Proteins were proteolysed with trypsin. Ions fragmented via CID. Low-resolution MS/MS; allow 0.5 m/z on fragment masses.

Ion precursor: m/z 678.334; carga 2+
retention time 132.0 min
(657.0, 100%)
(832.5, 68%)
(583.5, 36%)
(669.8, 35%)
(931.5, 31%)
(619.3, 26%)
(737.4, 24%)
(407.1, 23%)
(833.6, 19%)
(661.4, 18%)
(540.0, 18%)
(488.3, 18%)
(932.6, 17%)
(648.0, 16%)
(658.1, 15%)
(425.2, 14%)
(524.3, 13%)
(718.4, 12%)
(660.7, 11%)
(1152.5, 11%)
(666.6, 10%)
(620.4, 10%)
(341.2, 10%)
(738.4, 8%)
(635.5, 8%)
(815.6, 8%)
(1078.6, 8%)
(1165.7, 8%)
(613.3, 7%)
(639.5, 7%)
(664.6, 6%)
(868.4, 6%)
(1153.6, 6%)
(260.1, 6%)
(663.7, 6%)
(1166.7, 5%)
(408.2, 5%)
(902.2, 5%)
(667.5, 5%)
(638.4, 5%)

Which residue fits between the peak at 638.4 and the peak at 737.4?
That is a gap of 99.0, so it matches valine (V) (residue mass 99.1).

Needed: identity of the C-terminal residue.
It is lysine (K).

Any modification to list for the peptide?
Yes, carbamylation on the N-terminus.

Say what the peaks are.
y3 +HGK = 341.2; y4 +F = 488.3; y5 +M = 619.3; y6 +V = 718.4; y7 +N = 832.5; y8 +V = 931.5; y9 +F = 1078.6; y9^2 = 540.0; y10 +S = 1165.7; y10^2 = 583.5; b3 +(+43.01)-FSF = 425.2; b4 +V = 524.3; b5 +N = 638.4; b6 +V = 737.4; b7 +M = 868.4; b9 +FH = 1152.5; b2-H2O = 260.1; b3-H2O = 407.1; b3-H2O+i = 408.2; y5+i = 620.4; b6+i = 738.4; y7+i = 833.6; y8+i = 932.6; b9+i = 1153.6; y10+i = 1166.7

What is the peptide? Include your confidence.
(+43.01)-FSFVNVMFHGK
Match probability: 0.90

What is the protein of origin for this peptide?
Disulfide bond formation protein D (bdbD, O32218), residues 95 to 105.

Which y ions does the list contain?
y3, y4, y5, y6, y7, y8, y9 and y10.

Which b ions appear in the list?
b3, b4, b5, b6, b7 and b9.